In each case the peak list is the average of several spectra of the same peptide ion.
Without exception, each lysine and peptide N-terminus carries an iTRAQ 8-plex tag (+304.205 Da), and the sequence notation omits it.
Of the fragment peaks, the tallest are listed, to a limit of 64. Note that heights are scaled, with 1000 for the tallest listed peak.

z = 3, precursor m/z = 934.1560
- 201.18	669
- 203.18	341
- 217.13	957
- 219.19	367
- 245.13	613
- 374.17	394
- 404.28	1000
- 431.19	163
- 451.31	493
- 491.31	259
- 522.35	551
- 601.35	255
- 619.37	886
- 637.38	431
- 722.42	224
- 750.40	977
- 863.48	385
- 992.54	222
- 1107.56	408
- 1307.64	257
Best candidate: VSQMIEDAEPFEGEALLDAK, near certain, 99%
Elemental formula: C109[13C]14H198N28[15N]2O41S
Explained intensity: 86%
Bond coverage: 11 of 19
Fragment matches:
mz,ion
451.31,y1 +K
522.35,y2 +A
637.38,y3 +D
404.28,b1 +V
491.31,b2 +S
619.37,b3 +Q
750.40,b4 +M
863.48,b5 +I
992.54,b6 +E
1107.56,b7 +D
1307.64,b9 +AE
601.35,b3-H2O
722.42,a4
217.13,internal MI-CO
245.13,internal MI
374.17,internal MIE
431.19,internal PFEG

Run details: Sample organism: Arabidopsis thaliana. Fragmentation by HCD.